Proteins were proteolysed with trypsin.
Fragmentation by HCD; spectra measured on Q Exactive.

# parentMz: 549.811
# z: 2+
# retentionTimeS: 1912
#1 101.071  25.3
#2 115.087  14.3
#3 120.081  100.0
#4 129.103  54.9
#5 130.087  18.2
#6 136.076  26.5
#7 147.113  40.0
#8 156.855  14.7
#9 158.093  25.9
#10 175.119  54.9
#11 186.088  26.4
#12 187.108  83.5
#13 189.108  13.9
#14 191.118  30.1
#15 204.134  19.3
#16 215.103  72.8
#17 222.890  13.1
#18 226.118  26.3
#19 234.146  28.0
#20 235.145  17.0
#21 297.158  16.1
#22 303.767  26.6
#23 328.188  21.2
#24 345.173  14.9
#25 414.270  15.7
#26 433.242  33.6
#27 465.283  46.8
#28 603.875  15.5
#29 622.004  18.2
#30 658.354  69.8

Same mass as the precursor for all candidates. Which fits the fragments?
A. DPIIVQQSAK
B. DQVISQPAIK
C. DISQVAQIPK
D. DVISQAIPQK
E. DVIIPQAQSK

DVIIPQAQSK, listed as E. Ion matches (b and y): 2 for A, 1 for B, 1 for C, 3 for D and 6 for E.

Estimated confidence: almost certain
Explained peaks: 147.113: y1, 234.146: y2, 433.242: y4, 658.354: y6, 215.103: b2, 328.188: b3, 129.103: y1-H2O, 130.087: y1-NH3, 187.108: a2, 297.158: internal PQA, 101.071: immonium Q